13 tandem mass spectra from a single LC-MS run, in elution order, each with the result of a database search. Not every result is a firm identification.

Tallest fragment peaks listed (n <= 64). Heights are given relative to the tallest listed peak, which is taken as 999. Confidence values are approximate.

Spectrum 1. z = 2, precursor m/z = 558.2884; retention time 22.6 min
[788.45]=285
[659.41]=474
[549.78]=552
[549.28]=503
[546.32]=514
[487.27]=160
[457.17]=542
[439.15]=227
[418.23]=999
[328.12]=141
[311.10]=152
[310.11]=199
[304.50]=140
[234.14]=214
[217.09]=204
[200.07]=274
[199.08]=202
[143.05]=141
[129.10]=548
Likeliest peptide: (fo)-NGQEIKPSSK (90%)
Precursor error: +0.4 ppm
Precursor neutral mass: 1114.562 Da
Assignments:
  129.10 y1-H2O+
  143.05 b1+
  200.07 b2+
  234.14 y2+
  310.11 b3-H2O+
  311.10 b3-NH3+
  328.12 b3+
  418.23 y4+
  439.15 b4-H2O+
  457.17 b4+
  487.27 y9++
  546.32 y5+
  549.28 parent-H2O++
  549.78 parent-NH3++
  659.41 y6+
  788.45 y7+

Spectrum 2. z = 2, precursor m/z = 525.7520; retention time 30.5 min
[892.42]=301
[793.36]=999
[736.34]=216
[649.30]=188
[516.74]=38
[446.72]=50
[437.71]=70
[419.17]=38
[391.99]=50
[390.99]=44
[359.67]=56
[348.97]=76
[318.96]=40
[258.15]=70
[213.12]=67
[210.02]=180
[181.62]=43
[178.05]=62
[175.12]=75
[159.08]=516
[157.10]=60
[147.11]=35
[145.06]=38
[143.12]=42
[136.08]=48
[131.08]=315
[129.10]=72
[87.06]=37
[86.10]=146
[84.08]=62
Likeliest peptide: SAVGSGSW(ox)QR (70%)
Precursor neutral mass: 1049.489 Da
Assignments:
  129.10 int(VG-CO)
  131.08 a2+
  145.06 int(GS)
  157.10 int(VG)
  159.08 b2+
  175.12 y1+
  258.15 b3+
  359.67 y6-H2O++
  437.71 y8-H2O++
  446.72 y8++
  516.74 parent-H2O++
  649.30 y5+
  736.34 y6+
  793.36 y7+
  892.42 y8+

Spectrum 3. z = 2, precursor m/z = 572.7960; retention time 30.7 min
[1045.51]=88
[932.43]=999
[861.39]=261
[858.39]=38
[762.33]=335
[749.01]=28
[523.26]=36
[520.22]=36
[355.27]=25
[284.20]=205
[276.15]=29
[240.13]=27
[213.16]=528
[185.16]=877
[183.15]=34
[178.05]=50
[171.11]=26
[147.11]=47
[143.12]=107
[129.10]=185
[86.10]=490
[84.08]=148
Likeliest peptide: VLAVNQEN(deam)EK (75%) or VLAVN(deam)QENEK (10%) or VLAVNQ(deam)ENEK (10%)
The doubt is over which residue is modified.
Precursor neutral mass: 1143.577 Da
Assignments under the best match:
  84.08 imm(K-NH3)
  86.10 imm(L/I)
  129.10 y1-H2O+
  143.12 int(AV-CO)
  147.11 y1+
  171.11 int(AV)
  185.16 a2+
  213.16 b2+
  276.15 y2+
  284.20 b3+
  520.22 y4+
  523.26 y9++
  762.33 y6+
  861.39 y7+
  932.43 y8+
  1045.51 y9+

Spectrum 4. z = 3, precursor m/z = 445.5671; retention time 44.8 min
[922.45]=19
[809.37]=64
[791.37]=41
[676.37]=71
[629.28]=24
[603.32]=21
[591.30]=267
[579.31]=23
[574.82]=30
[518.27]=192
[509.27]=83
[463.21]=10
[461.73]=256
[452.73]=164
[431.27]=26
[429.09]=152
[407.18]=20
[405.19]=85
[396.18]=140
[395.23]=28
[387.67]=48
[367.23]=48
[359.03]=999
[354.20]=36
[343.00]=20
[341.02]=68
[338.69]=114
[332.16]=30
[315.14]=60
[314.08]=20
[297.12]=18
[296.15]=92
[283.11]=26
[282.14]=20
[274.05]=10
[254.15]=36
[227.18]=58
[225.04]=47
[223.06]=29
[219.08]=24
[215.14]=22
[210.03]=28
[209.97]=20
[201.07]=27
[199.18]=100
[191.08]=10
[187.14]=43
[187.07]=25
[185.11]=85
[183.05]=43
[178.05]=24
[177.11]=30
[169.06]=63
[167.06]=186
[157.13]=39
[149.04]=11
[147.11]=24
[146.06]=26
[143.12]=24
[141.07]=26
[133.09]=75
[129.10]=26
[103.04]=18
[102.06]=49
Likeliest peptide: EGLLLW(diox)C(cam)QRK (90%)
Precursor error: -1.3 ppm
Precursor neutral mass: 1333.679 Da
Assignments:
  102.06 a1+
  129.10 y1-H2O+
  147.11 y1+
  169.06 b2-H2O+
  187.07 b2+
  282.14 b3-H2O+
  296.15 y4++
  395.23 b4-H2O+
  405.19 y5++
  431.27 y3+
  461.73 y6++
  518.27 y7++
  574.82 y8++
  591.30 y4+
  603.32 y9++
  809.37 y5+
  922.45 y6+

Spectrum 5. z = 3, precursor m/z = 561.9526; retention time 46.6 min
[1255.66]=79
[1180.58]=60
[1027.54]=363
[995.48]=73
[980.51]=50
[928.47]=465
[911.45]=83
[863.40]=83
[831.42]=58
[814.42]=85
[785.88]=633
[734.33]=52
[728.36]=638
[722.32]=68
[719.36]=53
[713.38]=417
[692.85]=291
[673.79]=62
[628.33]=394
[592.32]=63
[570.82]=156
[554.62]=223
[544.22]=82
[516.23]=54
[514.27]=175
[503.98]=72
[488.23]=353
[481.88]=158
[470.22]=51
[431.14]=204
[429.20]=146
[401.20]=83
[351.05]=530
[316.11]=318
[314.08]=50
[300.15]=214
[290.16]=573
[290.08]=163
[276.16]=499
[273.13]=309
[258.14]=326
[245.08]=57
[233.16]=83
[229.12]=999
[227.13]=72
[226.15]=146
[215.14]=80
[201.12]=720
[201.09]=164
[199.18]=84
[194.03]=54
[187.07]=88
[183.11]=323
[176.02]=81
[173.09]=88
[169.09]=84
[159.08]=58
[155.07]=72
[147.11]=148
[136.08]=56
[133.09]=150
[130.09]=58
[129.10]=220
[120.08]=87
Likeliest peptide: LDAEDIVNTPKPDEK (99%)
Precursor error: -0.2 ppm
Precursor neutral mass: 1682.836 Da
Cleavage: one end was not made by the enzyme
Assignments:
  129.10 y1-H2O+
  130.09 y1-NH3+
  147.11 y1+
  159.08 int(DA-CO)
  173.09 int(AE-CO)
  187.07 int(DA)
  201.09 int(AE)
  201.12 a2+
  226.15 int(PK)
  229.12 b2+
  245.08 int(ED)
  258.14 y2-H2O+
  276.16 y2+
  300.15 b3+
  316.11 int(DAE)
  401.20 a4+
  429.20 b4+
  431.14 int(DAED)
  470.22 y4-H2O+
  488.23 y4+
  514.27 y9++
  516.23 a5+
  544.22 b5+
  570.82 y10++
  628.33 y11++
  692.85 y12++
  713.38 y6+
  719.36 y13-H2O++
  728.36 y13++
  785.88 y14++
  814.42 y7+
  911.45 y8-NH3+
  928.47 y8+
  1027.54 y9+
  1255.66 y11+

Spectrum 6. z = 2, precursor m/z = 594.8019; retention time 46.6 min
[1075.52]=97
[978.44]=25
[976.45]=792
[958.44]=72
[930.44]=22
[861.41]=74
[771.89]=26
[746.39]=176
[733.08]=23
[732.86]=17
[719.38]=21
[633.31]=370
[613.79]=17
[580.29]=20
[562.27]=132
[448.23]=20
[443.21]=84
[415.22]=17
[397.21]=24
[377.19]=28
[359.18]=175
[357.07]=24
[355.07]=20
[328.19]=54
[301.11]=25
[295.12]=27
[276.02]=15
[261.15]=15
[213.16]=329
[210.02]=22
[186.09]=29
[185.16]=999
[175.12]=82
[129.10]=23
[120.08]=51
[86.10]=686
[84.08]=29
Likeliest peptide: IVDDFGTH(ox)LR (60%)
Precursor neutral mass: 1187.589 Da
Assignments:
  86.10 imm(L/I)
  120.08 imm(F)
  175.12 y1+
  185.16 a2+
  213.16 b2+
  328.19 b3+
  415.22 a4+
  443.21 b4+
  746.39 y6+
  861.41 y7+
  958.44 y8-H2O+
  976.45 y8+
  1075.52 y9+

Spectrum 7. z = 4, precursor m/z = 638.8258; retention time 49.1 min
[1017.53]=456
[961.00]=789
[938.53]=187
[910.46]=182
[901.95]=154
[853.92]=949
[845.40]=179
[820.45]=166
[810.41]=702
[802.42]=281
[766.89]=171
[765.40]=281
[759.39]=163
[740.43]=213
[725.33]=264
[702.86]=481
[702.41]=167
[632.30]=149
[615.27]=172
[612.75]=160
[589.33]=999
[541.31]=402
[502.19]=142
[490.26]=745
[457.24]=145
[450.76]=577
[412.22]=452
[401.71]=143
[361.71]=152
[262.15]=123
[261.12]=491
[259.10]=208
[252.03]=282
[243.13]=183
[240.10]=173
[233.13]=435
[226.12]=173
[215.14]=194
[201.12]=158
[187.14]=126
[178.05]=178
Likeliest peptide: SGNPYITLSSQDINNKW(ox)DTVRK (35%)
Precursor neutral mass: 2551.274 Da
Assignments:
  187.14 int(IT-CO)
  201.12 int(LS)
  215.14 int(IT)
  233.13 int(PY-CO)
  259.10 b3+
  261.12 int(PY)
  401.71 y6-H2O++
  502.19 b5-NH3+
  615.27 b6-NH3+
  632.30 b6+
  702.86 y11++
  765.40 y19+++
  766.89 y12++
  802.42 y6-H2O+
  810.41 y13++
  845.40 y14-NH3++
  853.92 y14++
  901.95 y15-NH3++
  910.46 y15++
  961.00 y16++
  1017.53 y17++

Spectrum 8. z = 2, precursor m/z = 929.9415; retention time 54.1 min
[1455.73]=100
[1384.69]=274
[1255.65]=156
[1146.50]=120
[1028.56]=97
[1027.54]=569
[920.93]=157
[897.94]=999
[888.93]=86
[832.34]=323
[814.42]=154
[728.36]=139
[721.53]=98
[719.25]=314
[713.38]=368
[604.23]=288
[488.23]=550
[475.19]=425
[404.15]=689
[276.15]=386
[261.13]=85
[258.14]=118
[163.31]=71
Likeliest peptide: (fo)-M(ox)LDAEDIVNTPKPDEK (90%)
Precursor error: +1.0 ppm
Precursor neutral mass: 1857.868 Da
Assignments:
  258.14 y2-H2O+
  261.13 a2+
  276.15 y2+
  404.15 b3+
  475.19 b4+
  488.23 y4+
  604.23 b5+
  713.38 y6+
  719.25 b6+
  814.42 y7+
  832.34 b7+
  897.94 parent-CH4SO++
  920.93 parent-H2O++
  1027.54 y9+
  1146.50 b10+
  1255.65 y11+
  1384.69 y12+
  1455.73 y13+

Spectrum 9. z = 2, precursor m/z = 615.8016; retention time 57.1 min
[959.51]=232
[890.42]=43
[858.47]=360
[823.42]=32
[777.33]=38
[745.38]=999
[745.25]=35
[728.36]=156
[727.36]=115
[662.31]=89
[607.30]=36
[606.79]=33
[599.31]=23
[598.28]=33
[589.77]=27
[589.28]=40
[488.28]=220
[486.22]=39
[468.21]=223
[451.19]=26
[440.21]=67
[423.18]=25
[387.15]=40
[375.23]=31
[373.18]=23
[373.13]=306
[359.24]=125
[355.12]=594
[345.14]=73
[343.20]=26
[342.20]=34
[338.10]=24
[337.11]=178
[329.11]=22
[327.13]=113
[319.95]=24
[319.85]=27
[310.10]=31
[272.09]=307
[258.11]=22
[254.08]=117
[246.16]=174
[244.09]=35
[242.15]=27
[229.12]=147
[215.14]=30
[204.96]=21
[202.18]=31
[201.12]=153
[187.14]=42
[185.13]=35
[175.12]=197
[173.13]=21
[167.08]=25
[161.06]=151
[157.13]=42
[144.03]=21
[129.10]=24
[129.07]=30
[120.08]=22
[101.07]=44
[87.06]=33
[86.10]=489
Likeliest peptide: (fo)-DQTLQEELAR (90%)
Precursor error: -0.1 ppm
Precursor neutral mass: 1229.589 Da
Assignments:
  86.10 imm(L/I)
  101.07 imm(Q)
  144.03 b1+
  157.13 int(LA-CO)
  175.12 y1+
  185.13 int(LA)
  187.14 int(TL-CO)
  215.14 int(TL)
  242.15 int(LQ)
  244.09 a2+
  246.16 y2+
  254.08 b2-H2O+
  258.11 int(QE)
  272.09 b2+
  343.20 int(QTL)
  345.14 a3+
  355.12 b3-H2O+
  359.24 y3+
  373.13 b3+
  468.21 b4-H2O+
  486.22 b4+
  488.28 y4+
  599.31 y5-H2O+
  606.79 parent-H2O++
  728.36 y6-NH3+
  745.38 y6+
  858.47 y7+
  959.51 y8+

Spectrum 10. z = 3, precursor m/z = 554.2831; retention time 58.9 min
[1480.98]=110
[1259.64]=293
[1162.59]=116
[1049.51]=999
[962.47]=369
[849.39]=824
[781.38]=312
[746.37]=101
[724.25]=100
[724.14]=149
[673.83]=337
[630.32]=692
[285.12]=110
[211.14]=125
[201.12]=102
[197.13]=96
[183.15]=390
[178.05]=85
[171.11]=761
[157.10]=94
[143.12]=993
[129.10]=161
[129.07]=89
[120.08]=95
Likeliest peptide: VAGSSPISIAW(diox)FHEK (85%)
Precursor error: +1.1 ppm
Precursor neutral mass: 1659.827 Da
Assignments:
  120.08 imm(F)
  129.07 int(AG)
  129.10 y1-H2O+
  143.12 a2+
  171.11 b2+
  183.15 int(PI-CO)
  201.12 int(IS)
  211.14 int(PI)
  630.32 y10++
  673.83 y11++
  781.38 y14++
  849.39 y6+
  962.47 y7+
  1049.51 y8+
  1162.59 y9+
  1259.64 y10+

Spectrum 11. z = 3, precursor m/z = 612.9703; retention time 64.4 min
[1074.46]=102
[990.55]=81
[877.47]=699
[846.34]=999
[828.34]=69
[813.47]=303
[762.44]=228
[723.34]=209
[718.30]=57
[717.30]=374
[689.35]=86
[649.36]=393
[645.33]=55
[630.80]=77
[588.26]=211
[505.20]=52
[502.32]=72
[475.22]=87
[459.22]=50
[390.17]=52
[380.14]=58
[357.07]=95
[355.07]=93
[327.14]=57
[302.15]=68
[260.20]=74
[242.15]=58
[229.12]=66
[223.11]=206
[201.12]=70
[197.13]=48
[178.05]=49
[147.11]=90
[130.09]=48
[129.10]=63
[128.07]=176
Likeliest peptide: KGSGEEEEIDIM(ox)ELLK picked at isotope +1 (99%)
Precursor neutral mass: 1835.889 Da (M+1 peak)
Assignments:
  129.10 y1-H2O+
  130.09 y1-NH3+
  147.11 y1+
  201.12 int(ID-CO)
  229.12 int(ID)
  260.20 y2+
  390.17 int(IM(ox)E)
  459.22 b5+
  502.32 y4+
  505.20 int(DIM(ox)E)
  588.26 b6+
  649.36 y5+
  717.30 b7+
  762.44 y6+
  813.47 y7-CH4SO+
  828.34 b8-H2O+
  846.34 b8+
  877.47 y7+
  990.55 y8+
  1074.46 b10+

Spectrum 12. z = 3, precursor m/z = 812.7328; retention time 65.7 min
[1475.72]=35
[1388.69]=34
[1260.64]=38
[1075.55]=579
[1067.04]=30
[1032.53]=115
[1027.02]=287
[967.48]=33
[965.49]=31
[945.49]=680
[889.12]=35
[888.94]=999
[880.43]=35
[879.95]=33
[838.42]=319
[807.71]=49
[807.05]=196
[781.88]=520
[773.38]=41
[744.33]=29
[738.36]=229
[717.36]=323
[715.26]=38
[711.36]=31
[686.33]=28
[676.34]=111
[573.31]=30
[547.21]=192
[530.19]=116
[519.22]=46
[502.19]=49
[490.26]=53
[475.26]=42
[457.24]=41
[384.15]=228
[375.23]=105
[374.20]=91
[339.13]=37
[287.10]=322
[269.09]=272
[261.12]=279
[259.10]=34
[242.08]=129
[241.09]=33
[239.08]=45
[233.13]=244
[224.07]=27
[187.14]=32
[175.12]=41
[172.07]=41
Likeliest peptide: (fo)-SGNPYITLSSQDINNKWDTVR (65%) or S(fo)GNPYITLSSQDINNKWDTVR (25%)
The doubt is over which residue is modified.
Precursor neutral mass: 2435.177 Da
Assignments under the best match:
  172.07 int(GN)
  175.12 y1+
  233.13 int(PY-CO)
  259.10 a3+
  261.12 int(PY)
  269.09 b3-H2O+
  287.10 b3+
  374.20 int(PYI)
  375.23 y3+
  384.15 b4+
  475.26 int(PYIT)
  490.26 y4+
  519.22 a5+
  530.19 b5-NH3+
  547.21 b5+
  573.31 y9++
  676.34 y5+
  686.33 y11-NH3++
  717.36 y18+++
  738.36 y12++
  773.38 y13-NH3++
  781.88 y13++
  807.05 parent-NH3+++
  838.42 y14++
  880.43 y15-NH3++
  888.94 y15++
  945.49 y16++
  1027.02 y17++
  1032.53 y8+
  1067.04 y18-NH3++
  1075.55 y18++
  1260.64 y10+
  1388.69 y11+
  1475.72 y12+

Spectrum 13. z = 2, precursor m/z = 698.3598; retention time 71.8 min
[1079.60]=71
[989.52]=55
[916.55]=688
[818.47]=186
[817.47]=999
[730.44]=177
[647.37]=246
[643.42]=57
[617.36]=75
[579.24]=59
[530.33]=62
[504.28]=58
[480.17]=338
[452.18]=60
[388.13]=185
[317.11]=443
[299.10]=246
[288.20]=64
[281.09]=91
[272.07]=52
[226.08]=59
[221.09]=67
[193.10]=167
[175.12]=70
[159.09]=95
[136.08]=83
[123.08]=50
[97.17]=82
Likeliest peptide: (fo)-SSNYVSSLEILR (75%) or S(fo)SNYVSSLEILR (5%) or SS(fo)NYVSSLEILR (5%)
The doubt is over which residue is modified.
Precursor neutral mass: 1394.705 Da
Assignments under the best match:
  136.08 imm(Y)
  175.12 y1+
  288.20 y2+
  299.10 b3-H2O+
  317.11 b3+
  452.18 a4+
  480.17 b4+
  530.33 y4+
  579.24 b5+
  643.42 y5+
  730.44 y6+
  817.47 y7+
  916.55 y8+
  1079.60 y9+

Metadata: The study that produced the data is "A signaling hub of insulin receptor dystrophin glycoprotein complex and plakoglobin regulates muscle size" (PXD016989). Species: Mus musculus. The study asks how plakoglobin, the dystrophin glycoprotein complex and the insulin receptor form a signaling assembly that controls mouse skeletal muscle size. Plakoglobin-containing protein complexes from mouse muscle were purified by chromatography (gel filtration, anion exchange or 6His-plakoglobin pull-down), separated by SDS-PAGE and identified by mass spectrometry. Sample conditions: extract: anion exchange (Resource Q) protein complex fraction, SDS-PAGE lane in-gel digest. The digesting enzyme was trypsin. Note that the data were acquired on Q Exactive with HCD fragmentation.